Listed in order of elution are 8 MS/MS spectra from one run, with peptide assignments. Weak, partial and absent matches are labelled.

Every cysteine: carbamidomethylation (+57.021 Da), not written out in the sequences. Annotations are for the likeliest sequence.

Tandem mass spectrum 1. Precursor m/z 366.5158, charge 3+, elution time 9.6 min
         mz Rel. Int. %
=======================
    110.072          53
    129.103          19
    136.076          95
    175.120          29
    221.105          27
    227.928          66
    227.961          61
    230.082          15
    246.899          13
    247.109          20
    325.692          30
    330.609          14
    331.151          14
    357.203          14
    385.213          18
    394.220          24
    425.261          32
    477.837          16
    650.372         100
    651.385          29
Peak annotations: [(175.120, "y_1"), (425.261, "y_3"), (650.372, "y_5"), (325.692, "y_5 2+"), (394.220, "y_6 2+"), (247.109, "b_2-CH4SO"), (110.072, "imm H"), (136.076, "imm Y")]
Top candidate: YM[+15.9949]HPQHIR [80%]

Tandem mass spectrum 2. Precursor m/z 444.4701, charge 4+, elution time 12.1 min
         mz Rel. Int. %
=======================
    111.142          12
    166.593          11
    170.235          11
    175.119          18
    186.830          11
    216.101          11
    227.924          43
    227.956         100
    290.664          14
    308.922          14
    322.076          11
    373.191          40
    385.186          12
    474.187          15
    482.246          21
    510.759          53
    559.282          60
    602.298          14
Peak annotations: [(175.119, "y_1"), (482.246, "y_8 2+"), (510.759, "y_9 2+"), (559.282, "y_10 2+"), (373.191, "y_10 3+"), (474.187, "b_4")]
Top candidate: SQEELAPGSDDNKTKR [90%]

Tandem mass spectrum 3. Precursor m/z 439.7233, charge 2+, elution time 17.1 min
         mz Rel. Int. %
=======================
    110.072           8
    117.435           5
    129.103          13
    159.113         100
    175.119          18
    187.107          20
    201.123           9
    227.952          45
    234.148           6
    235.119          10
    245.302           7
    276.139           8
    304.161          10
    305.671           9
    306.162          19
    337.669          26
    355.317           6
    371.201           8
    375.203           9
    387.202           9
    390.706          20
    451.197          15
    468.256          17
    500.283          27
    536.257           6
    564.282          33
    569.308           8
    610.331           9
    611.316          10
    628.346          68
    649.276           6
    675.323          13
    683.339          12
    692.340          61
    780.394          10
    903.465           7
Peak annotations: [(175.119, "y_1"), (304.161, "y_2"), (451.197, "y_3"), (564.282, "y_4"), (692.340, "y_5"), (187.107, "b_2"), (500.283, "y_4-CH4SO"), (628.346, "y_5-CH4SO"), (337.669, "y_5-H2O 2+"), (387.202, "y_6-H2O 2+"), (159.113, "a_2")]
Top candidate: SVQLM[+15.9949]ER [90%]

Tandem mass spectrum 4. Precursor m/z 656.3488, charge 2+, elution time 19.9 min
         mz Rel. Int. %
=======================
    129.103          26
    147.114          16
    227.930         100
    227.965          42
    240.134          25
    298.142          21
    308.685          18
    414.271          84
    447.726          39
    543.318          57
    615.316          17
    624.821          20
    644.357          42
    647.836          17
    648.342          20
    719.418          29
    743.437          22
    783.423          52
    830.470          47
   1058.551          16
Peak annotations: [(147.114, "y_1"), (543.318, "y_5"), (644.357, "y_6"), (743.437, "y_7"), (830.470, "y_8"), (240.134, "b_2"), (129.103, "y_1-H2O"), (647.836, "prec-NH3 2+"), (298.142, "internal-PEA"), (648.342, "prec-NH3 2+ iso1")]
Top candidate: [-17.0265]-QKNQSVTPEAVK [95%]

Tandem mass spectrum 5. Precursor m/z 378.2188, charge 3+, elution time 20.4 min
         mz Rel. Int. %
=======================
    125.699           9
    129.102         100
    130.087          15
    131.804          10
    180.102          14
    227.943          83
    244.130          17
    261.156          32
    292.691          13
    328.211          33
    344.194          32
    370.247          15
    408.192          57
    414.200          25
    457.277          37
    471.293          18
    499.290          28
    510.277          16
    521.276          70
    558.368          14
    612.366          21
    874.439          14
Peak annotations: [(261.156, "y_2"), (408.192, "y_3"), (521.276, "y_4"), (510.277, "y_8 2+"), (370.247, "b_3"), (499.290, "b_4"), (612.366, "b_5"), (129.102, "y_1-H2O"), (130.087, "y_1-NH3"), (244.130, "y_2-NH3"), (344.194, "y_3-CH4SO"), (457.277, "y_4-CH4SO"), (874.439, "y_7-NH3"), (471.293, "a_4")]
Top candidate: IKQELLM[+15.9949]NK [98%]

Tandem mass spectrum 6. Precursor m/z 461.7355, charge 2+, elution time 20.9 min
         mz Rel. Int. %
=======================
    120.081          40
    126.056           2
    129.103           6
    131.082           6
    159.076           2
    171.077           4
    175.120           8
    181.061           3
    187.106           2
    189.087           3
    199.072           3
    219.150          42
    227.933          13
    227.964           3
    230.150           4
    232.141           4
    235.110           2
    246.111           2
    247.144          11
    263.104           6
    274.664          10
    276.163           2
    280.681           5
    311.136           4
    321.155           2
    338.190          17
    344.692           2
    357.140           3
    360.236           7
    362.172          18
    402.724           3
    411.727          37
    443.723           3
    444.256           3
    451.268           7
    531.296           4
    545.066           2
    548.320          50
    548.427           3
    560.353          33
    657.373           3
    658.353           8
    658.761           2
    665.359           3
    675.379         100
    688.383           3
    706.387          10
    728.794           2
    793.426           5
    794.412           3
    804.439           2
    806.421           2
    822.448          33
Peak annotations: [(175.120, "y_1"), (451.268, "y_3"), (548.320, "y_4"), (274.664, "y_4 2+"), (706.387, "y_6"), (793.426, "y_7"), (321.155, "y_2-NH3"), (531.296, "y_4-NH3"), (688.383, "y_6-H2O"), (344.692, "y_6-H2O 2+"), (199.072, "b_2-H2O"), (357.140, "b_4-H2O"), (189.087, "a_2"), (246.111, "a_3")]
Top candidate: ESGTPLYR [90%]
Further peaks fit a co-eluting peptide: VFDVTKGR/2 at m/z 461.26, with y_2 232.141, b_2 247.144, y_3 360.236, b_3 362.172, y_5 560.353, y_6 675.379, y_7 822.448

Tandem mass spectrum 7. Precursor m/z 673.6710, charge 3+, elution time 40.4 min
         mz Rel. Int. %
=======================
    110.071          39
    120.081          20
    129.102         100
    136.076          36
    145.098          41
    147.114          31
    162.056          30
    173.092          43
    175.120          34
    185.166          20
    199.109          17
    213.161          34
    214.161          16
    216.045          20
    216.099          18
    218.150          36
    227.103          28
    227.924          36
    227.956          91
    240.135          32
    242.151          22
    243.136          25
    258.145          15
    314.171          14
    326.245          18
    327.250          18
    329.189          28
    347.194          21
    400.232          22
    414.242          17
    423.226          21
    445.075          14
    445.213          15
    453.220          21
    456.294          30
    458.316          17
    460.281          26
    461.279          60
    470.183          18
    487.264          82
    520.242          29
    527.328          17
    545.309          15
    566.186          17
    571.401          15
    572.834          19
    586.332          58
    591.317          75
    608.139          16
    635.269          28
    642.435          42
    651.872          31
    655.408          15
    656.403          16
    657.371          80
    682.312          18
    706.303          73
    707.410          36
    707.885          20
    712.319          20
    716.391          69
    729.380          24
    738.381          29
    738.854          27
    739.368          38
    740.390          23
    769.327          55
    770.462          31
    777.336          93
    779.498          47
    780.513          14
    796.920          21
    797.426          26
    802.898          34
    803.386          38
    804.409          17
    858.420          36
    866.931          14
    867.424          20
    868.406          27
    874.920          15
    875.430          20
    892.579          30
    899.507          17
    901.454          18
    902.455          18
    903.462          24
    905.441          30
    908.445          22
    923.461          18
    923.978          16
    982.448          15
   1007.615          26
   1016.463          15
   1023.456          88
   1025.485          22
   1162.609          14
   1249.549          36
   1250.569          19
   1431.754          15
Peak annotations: [(175.120, "y_1"), (400.232, "y_4"), (487.264, "y_5"), (586.332, "y_6"), (657.371, "y_7"), (1023.456, "b_9"), (1249.549, "b_11"), (120.081, "imm F")]
Top candidate: AFREEFGADPELAVSAPGR [99%]

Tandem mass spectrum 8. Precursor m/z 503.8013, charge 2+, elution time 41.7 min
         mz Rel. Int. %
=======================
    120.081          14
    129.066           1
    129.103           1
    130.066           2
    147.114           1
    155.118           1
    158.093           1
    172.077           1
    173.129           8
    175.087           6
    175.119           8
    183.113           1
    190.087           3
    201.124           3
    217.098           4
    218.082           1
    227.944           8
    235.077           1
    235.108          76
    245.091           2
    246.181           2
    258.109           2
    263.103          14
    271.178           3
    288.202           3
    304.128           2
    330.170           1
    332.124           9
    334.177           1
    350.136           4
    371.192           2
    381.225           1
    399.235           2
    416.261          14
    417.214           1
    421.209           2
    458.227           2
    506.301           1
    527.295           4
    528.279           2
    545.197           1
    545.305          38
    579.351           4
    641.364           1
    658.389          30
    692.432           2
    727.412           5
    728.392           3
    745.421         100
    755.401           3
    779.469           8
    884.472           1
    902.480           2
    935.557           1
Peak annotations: [(147.114, "y_1"), (246.181, "y_2"), (579.351, "y_5"), (692.432, "y_6"), (779.469, "y_7"), (935.557, "y_9"), (129.066, "b_2"), (129.103, "y_1-H2O"), (381.225, "y_7-H2O 2+")]
Top candidate: AGVSLYGIVK [90%]
Further peaks fit a co-eluting peptide: DFSLEQLR/2 at m/z 504.26, with y_1 175.119, b_2 263.103, y_2 288.202, b_3 350.136, y_3 416.261, y_4 545.305, y_5 658.389, y_6 745.421

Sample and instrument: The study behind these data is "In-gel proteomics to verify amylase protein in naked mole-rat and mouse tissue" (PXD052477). The study covers Mus musculus and Heterocephalus glaber. The sample: extract: in-gel tryptic digest. Digestion protease: trypsin. MS instrument: Orbitrap Exploris 480 | fragmentation: HCD.